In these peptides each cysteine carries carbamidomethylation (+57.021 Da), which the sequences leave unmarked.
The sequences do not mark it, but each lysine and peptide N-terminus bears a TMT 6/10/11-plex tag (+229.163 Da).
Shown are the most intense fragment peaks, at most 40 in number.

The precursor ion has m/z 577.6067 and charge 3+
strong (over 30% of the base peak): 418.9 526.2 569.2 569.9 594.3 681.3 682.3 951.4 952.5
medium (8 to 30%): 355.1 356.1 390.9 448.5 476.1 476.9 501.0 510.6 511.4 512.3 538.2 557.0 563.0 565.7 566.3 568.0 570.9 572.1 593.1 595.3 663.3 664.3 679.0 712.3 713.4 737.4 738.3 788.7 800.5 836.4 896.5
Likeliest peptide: FMNDVDVSGTM(+15.99)NR
Conf.: 90%
Mods: oxidation on M11
Elemental formula: C68[13C]4H116N19[15N]O25S2
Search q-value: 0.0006
From protein: Heat shock 70 kDa protein 4 (HSPA4, P34932)
Location: 291-303
Organism: Homo sapiens
Order not fixed by the main ion series: F1-D4, G9-R13
Labelled peaks: 594.3 y5, 681.3 y6, 390.9 y7^2+, 448.5 y8^2+, 737.4 b4, 836.4 b5, 951.4 b6, 476.1 b6^2+, 526.2 b7^2+, 569.2 b8^2+, 738.3 b4 isotope

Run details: Organism: Homo sapiens. Conditions of this sample: run type: fraction series; strain: Jurkat; material: cells; health: T-cell acute lymphoblastic leukemia cell line; time: 4 hours; tmt channels: vehicle (DMSO) x3, ALV1 1 µM, ALV2 1 µM; fraction: 8. Proteolytic enzyme: trypsin. MS/MS on Orbitrap Fusion Lumos, fragmentation by CID. Expect fragment mass errors of up to 0.5 m/z.